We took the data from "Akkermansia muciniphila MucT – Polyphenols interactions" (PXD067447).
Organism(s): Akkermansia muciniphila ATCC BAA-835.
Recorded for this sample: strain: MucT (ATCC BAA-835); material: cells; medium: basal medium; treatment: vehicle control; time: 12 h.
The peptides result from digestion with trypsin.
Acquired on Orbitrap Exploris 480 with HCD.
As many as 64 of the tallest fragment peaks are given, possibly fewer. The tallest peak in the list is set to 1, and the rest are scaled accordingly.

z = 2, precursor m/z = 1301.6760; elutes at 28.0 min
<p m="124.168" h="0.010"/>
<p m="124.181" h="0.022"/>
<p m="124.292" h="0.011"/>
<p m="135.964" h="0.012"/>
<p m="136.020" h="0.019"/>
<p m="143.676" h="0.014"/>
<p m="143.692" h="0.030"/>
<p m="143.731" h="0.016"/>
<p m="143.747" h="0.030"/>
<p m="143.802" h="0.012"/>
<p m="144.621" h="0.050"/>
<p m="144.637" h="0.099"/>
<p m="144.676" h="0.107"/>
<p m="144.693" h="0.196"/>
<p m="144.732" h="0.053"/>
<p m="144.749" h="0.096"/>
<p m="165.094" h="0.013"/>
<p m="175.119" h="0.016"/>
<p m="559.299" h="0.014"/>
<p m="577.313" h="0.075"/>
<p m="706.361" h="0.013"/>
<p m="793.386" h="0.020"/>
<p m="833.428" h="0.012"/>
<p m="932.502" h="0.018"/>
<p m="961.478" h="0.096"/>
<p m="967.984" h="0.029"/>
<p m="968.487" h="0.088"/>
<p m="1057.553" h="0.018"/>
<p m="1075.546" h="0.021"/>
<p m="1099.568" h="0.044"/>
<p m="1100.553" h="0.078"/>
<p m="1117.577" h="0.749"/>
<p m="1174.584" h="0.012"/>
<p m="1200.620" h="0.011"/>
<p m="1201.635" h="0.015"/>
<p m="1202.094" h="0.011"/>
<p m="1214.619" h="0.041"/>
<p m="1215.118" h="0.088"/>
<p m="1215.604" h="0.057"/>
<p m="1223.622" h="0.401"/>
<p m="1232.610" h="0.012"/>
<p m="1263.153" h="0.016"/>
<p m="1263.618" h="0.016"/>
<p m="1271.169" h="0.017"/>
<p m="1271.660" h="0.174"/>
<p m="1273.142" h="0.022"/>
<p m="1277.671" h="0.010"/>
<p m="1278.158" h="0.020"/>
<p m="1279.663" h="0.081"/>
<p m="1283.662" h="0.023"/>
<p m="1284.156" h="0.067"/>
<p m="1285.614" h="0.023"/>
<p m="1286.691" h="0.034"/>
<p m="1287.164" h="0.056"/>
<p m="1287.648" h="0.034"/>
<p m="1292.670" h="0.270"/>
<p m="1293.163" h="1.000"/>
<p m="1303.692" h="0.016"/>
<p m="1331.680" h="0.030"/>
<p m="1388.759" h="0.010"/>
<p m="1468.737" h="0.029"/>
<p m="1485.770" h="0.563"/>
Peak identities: y1 175.119 | y5-H2O 559.299 | y5 577.313 | y6 706.361 | y7 793.386 | b8 833.428 | b9 932.502 | y10-H2O 1099.568 | y10-NH3 1100.553 | y10 1117.577 | b23++ 1214.619 | y23-NH3++ 1215.118 | y23++ 1223.622 | y11 1232.610 | b12 1271.660 | precursor-H2O++ 1292.670 | precursor-NH3++ 1293.163 | y12 1331.680 | b14-NH3 1468.737 | b14 1485.770
Possible sequences:
* RVGGATYQVPLEVDPARSESLAMR, highly likely
Calculated mass: 2601.3333 Da | Error: +1.6 ppm | Intensity explained: 70% | Protein's organism: Akkermansia muciniphila | Neutral mass: 2601.337 Da | Order not fixed by the main ion series: V2-Q8, P10-E12, P15-R17, S20-M23